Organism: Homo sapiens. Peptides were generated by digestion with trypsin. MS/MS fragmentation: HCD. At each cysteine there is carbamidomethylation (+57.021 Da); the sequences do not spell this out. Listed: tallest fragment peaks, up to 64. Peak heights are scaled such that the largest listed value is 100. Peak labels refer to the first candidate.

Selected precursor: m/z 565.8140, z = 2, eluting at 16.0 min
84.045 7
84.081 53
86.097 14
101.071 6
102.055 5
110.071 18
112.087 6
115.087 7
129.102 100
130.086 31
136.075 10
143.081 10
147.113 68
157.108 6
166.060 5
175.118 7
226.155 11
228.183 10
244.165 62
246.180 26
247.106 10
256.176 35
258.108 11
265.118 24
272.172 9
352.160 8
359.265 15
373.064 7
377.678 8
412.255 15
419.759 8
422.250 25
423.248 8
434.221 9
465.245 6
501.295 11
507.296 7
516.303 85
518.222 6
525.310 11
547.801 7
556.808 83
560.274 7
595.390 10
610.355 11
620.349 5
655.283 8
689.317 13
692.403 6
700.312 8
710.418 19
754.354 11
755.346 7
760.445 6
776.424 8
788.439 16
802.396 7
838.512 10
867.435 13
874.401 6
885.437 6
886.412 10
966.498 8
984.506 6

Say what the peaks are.
| m/z | ion |
|---|---|
| 147.11 | y(1) +K |
| 246.18 | y(2) +V |
| 359.27 | y(3) +L |
| 595.39 | y(5) +HV |
| 710.42 | y(6) +D |
| 838.51 | y(7) +K |
| 419.76 | y(7)^2 |
| 501.30 | y(8)^2 +Y |
| 885.44 | b(7) |
| 984.51 | b(8) +V |
| 129.10 | y(1)-H2O |
| 130.09 | y(1)-NH3 |
| 692.40 | y(6)-H2O |
| 518.22 | b(4)-H2O |
| 655.28 | b(5)-H2O |
| 754.35 | b(6)-H2O |
| 377.68 | b(6)-H2O^2 |
| 867.44 | b(7)-H2O |
| 434.22 | b(7)-H2O^2 |
| 966.50 | b(8)-H2O |
| 102.06 | a(1) |
| 265.12 | a(2) |
| 556.81 | prec-H2O^2 |
| 352.16 | int DHV |
| 465.25 | int DHVL |
| 84.05 | immonium E-H2O |
| 84.08 | immonium K-NH3 |
| 86.10 | immonium L/I |
| 110.07 | immonium H |
| 136.08 | immonium Y |

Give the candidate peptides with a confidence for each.
  EYKDHVLVK (99%)

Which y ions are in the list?
y1, y2, y3, y5, y6, y7 and y8.

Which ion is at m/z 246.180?
m/z: 246.180 | Ion: y(2) | Description: the last 2 residues (VK), charge 1+